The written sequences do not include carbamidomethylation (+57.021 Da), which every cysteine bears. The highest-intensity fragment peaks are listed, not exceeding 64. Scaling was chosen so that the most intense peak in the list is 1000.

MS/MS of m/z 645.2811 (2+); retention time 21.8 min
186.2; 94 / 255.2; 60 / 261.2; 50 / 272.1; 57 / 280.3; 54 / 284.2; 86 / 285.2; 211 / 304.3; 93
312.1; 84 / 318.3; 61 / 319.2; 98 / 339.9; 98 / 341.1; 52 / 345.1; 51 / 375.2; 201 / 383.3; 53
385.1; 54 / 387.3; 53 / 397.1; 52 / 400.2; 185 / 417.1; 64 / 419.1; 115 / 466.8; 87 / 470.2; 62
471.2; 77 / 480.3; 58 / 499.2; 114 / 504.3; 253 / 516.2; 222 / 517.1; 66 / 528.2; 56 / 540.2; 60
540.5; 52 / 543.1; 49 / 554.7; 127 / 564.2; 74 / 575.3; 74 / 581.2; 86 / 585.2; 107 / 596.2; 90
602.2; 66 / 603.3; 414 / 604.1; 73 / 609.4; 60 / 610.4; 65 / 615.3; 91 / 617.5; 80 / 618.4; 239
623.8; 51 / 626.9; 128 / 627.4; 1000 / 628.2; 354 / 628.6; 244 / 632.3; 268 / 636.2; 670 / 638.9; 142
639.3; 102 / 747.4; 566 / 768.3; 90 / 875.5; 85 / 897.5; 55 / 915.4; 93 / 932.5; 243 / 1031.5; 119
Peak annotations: 304.3 [y2] | 375.2 [y3] | 504.3 [y4] | 575.3 [y5] | 632.3 [y6] | 747.4 [y7] | 875.5 [y8] | 932.5 [y9] | 466.8 [y9^2+] | 1031.5 [y10] | 516.2 [y10^2+] | 915.4 [b9] | 615.3 [y6-NH3] | 397.1 [b4-H2O] | 768.3 [b8-H2O] | 897.5 [b9-H2O] | 387.3 [a4] | 636.2 [precursor-H2O^2+]
Sequence: EEVGQDGAEAER (99%)
Mods: none | Formula: C50H80N16O24 | Intensity explained: 37% | Bond coverage: 9 of 11 | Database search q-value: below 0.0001 | Observed mass: 1288.548 Da | Order taken from the database: E11-R12

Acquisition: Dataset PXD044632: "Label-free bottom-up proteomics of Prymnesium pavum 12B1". The sample was obtained from Prymnesium parvum. Conditions of this sample: strain: 12B1; material: lyophilized cell pellet; extract: tryptic peptides (urea/SDS lysate). The protease used was trypsin. Tandem mass spectra were obtained on Orbitrap Fusion by means of CID fragmentation. Fragments were measured at unit resolution, so match them within 0.5 m/z.